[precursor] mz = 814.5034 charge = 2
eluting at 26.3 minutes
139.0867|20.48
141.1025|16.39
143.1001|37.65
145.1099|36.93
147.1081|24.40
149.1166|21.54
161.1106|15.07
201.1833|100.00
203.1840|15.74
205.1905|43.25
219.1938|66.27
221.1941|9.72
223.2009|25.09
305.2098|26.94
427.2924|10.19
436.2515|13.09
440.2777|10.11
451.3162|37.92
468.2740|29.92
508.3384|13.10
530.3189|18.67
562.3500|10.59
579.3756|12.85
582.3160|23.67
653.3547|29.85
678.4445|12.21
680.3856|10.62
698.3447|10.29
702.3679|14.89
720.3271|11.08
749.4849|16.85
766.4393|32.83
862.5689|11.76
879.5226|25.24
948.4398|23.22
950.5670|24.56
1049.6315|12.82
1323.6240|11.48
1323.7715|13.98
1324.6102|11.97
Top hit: [iTRAQ8plex]-YNALLAVQK[iTRAQ8plex] 0.99
Mods: an iTRAQ 8-plex tag on the N-terminus and an iTRAQ 8-plex tag on K9 | Molecular formula: C61[13C]14H126N18[15N]2O19 | Error: +0.2 ppm | Matched intensity: 35% | Cleavages seen: 8 of 8 | Neutral mass: 1626.992 Da | Order not fixed by the main ion series: none
Fragment assignments: 451.3162: y1, 579.3756: y2, 678.4445: y3, 749.4849: y4, 862.5689: y5, 468.2740: b1, 582.3160: b2, 653.3547: b3, 766.4393: b4, 879.5226: b5, 950.5670: b6, 1049.6315: b7, 562.3500: y2-NH3, 440.2777: a1, 305.2098: cleaved tag

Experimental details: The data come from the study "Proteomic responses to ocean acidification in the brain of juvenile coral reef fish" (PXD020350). The specimen is from Acanthochromis polyacanthus. Conditions of this sample: material: whole brain; time: juvenile, 5 weeks old; extract: protein, tryptic peptides, SCX fractionated; mixed channels: control and elevated CO2 (short-term, long-term, inter-generational) for sensitive and tolerant parental phenotypes. Peptides were generated by digestion with trypsin. Acquired on Q Exactive HF.